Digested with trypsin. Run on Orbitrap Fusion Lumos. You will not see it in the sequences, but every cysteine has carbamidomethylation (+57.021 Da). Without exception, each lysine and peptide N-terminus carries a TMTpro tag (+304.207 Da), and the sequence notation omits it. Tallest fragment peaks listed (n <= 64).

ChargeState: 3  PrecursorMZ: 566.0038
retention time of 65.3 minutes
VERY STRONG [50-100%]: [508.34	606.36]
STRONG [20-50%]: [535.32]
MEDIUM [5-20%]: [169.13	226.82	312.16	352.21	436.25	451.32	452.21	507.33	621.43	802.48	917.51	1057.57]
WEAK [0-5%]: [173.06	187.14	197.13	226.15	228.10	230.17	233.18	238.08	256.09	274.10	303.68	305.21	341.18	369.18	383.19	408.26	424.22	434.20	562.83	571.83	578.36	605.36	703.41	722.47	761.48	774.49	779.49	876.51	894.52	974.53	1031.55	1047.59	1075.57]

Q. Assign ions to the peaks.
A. y1 +K at 451.32, y2 +G at 508.34, y3 +I at 621.43, y4 +T at 722.47, y5 +G at 779.49, y6 +D at 894.52, b1 +M at 436.25, b2 +V at 535.32, b3 +A at 606.36, b4 +P at 703.41, b5 +V at 802.48, b6 +D at 917.51, b7 +G at 974.53, b8 +T at 1075.57, y5-H2O at 761.48, y6-H2O at 876.51, b8-H2O at 1057.57, a1 at 408.26, a3 at 578.36, a5 at 774.49, a8 at 1047.59, int(PV-CO) at 169.13, int(DG) at 173.06, int(PV) at 197.13, int(DGT-H2O) at 256.09, int(DGT) at 274.10, int(PVD) at 312.16, int(PVDG) at 369.18, int(APVD) at 383.19, whole tag at 305.21

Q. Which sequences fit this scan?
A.
- MVAPVDGTIGK, 0.99